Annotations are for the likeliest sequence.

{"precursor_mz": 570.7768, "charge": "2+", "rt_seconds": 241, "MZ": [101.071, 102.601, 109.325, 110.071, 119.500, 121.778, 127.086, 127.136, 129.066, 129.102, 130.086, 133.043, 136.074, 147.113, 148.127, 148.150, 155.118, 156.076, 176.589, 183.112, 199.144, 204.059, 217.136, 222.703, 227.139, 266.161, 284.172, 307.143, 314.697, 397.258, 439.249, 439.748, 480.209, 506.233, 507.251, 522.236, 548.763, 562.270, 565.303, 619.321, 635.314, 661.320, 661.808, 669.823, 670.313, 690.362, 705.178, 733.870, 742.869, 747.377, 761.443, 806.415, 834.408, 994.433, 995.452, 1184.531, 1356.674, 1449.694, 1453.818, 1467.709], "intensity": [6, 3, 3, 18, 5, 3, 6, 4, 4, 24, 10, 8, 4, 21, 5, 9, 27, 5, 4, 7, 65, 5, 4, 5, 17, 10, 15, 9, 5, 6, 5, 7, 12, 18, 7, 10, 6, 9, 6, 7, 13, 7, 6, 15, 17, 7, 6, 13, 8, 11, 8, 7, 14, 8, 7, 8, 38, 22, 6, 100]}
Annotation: 147.113 [y1] | 307.143 [y2] | 522.236 [y5] | 635.314 [y6] | 506.233 [b4] | 619.321 [b5] | 690.362 [b6] | 747.377 [b7] | 834.408 [b8] | 994.433 [b9] | 129.102 [y1-18] | 130.086 [y1-17] | 806.415 [a8] | 562.270 [precursor-17^2] | 133.043 [C(cam) immonium] | 136.074 [Y immonium]
Top candidate: RAYDLAGSC[Carbamidomethyl]K
Certainty: 0.99
Elemental formula: C47H77N15O16S
Monoisotopic mass: 1139.5393 Da
Backbone bonds with an ion: 6 of 9
Observed mass: 1139.539 Da

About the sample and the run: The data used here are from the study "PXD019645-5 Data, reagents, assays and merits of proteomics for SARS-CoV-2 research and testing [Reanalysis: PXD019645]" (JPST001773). Deep-scale proteomes of cell line models used in SARS-CoV-2 research (Calu-3, Caco-2, ACE2-transfected A549, Vero E6) and proteome changes upon viral infection of Vero E6 cells, reanalysed here. The proteins were cleaved with trypsin. Instrument used: Orbitrap Fusion Lumos.